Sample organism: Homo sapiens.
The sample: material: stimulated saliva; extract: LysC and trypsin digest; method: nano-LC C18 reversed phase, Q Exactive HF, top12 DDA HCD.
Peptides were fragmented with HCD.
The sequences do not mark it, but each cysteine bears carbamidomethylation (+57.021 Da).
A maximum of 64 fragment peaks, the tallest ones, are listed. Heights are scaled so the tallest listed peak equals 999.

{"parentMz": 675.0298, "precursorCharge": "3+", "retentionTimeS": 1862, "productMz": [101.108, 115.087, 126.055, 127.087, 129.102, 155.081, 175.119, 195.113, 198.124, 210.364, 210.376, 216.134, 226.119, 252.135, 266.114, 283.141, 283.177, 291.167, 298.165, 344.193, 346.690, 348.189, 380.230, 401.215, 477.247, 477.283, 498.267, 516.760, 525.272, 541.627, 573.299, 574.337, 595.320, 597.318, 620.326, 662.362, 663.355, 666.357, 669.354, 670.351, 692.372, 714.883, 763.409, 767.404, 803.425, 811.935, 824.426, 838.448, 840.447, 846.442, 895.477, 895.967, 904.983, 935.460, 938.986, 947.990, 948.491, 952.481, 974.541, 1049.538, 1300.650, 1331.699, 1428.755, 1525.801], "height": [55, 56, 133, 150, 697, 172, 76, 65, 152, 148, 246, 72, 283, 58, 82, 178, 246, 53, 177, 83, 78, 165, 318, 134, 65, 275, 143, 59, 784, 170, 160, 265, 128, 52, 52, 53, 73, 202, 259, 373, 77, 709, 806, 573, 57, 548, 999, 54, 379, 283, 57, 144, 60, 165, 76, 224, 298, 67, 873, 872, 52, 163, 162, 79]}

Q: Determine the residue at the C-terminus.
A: K (lysine).

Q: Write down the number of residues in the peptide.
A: It contains 21 residues.

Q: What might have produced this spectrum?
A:
1) KSQGPPPPGKPQGPPPQGGSK: 99%

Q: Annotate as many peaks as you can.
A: 291.17 y3 | 348.19 y4 | 573.30 y6 | 670.35 y7 | 767.40 y8 | 824.43 y9 | 952.48 y10 | 1049.54 y11 | 525.27 y11++ | 1331.70 y14 | 666.36 y14++ | 1428.76 y15 | 714.88 y15++ | 1525.80 y16 | 763.41 y16++ | 811.94 y17++ | 840.45 y18++ | 947.99 y20++ | 216.13 b2 | 344.19 b3 | 401.22 b4 | 498.27 b5 | 595.32 b6 | 298.17 b6++ | 692.37 b7 | 346.69 b7++ | 846.44 b9 | 974.54 b10 | 838.45 b17++ | 895.48 b19++ | 938.99 b20++ | 129.10 y1-H2O | 935.46 y10-NH3 | 516.76 y11-NH3++ | 803.43 y17-NH3++ | 895.97 y19-NH3++ | 198.12 b2-H2O | 620.33 b13-NH3++ | 101.11 a1 | 669.35 parent-NH3+++ | 127.09 GP-CO internal | 155.08 GP internal | 195.11 PP internal | 226.12 PQ internal | 252.14 GPP internal | 283.14 QGP internal | 283.18 PGK internal | 380.23 PPGK internal | 477.25 PQGPP internal | 477.28 PPPGK internal | 574.34 PPPPGK internal | 948.49 y20++ M+1